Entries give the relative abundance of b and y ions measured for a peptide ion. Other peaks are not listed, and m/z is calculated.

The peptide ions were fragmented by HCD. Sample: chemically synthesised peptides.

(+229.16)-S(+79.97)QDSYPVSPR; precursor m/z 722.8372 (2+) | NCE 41
175.119   100 = y1
272.172   85 = y2
359.204   40 = y3
397.169   19 = b1
458.272   4 = y4
555.325   79 = y5
640.254   16 = b3
718.388   17 = y6
727.286   5 = b4
805.420   90 = y7
920.447   12 = y8
1048.506   6 = y9

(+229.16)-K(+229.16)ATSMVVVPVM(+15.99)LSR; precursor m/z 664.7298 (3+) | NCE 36
175.119   13 = y1
262.151   2 = y2
294.218   5 = b1 2+
329.736   6 = b2 2+
359.699   6 = y6 2+
375.235   3 = y3
380.260   15 = b3 2+
423.776   29 = b4 2+
489.296   69 = b5 2+
522.270   2 = y4
538.831   100 = b6 2+
588.365   98 = b7 2+
621.339   2 = y5
637.899   53 = b8 2+
718.392   16 = y6
735.960   3 = b10 2+
817.460   5 = y7
846.545   3 = b4
916.528   5 = y8
977.585   3 = b5
1076.654   6 = b6
1175.722   5 = b7
1274.791   3 = b8

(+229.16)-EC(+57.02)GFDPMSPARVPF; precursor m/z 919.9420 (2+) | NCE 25
263.139   5 = y2
359.213   5 = b1
519.243   2 = b2
576.265   1 = b3
686.398   4 = y6
723.333   3 = b4
739.342   8 = b11 2+
773.430   3 = y7
788.876   19 = b12 2+
838.360   100 = b5
1001.524   93 = y9
1066.453   2 = b7
1116.551   2 = y10
1153.486   4 = b8
1320.641   1 = y12
1576.745   1 = b12

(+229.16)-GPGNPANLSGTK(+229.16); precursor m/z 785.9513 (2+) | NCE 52
287.192   100 = b1
376.276   34 = y1
384.244   10 = b2
441.266   31 = b3
477.323   8 = y2
534.345   13 = y3
555.309   78 = b4
621.377   12 = y4
652.362   8 = b5
723.399   5 = b6
734.461   3 = y5
837.442   7 = b7
848.504   2 = y6

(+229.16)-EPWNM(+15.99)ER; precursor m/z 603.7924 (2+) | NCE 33
175.119   47 = y1
304.162   6 = y2
359.213   100 = b1
424.690   4 = y6 2+
456.266   3 = b2
565.240   1 = y4
642.345   7 = b3
756.388   7 = b4
848.372   16 = y6
903.423   2 = b5
1032.466   3 = b6

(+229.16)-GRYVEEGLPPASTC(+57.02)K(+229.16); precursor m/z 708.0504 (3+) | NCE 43
222.150   27 = b2 2+
268.657   6 = y2 2+
287.192   17 = b1
303.682   7 = b3 2+
319.181   6 = y3 2+
353.216   5 = b4 2+
376.276   100 = y1
417.737   40 = b5 2+
443.293   27 = b2
446.742   24 = y6 2+
482.258   56 = b6 2+
495.268   24 = y7 2+
510.769   94 = b7 2+
536.306   82 = y2
567.311   14 = b8 2+
606.356   7 = b3
615.838   12 = b9 2+
637.354   48 = y3
705.424   7 = b4
724.386   87 = y4
795.423   66 = y5
834.467   26 = b5
892.476   54 = y6
918.480   8 = y14 2+
963.510   28 = b6
989.529   14 = y7
1020.531   58 = b7
1133.615   10 = b8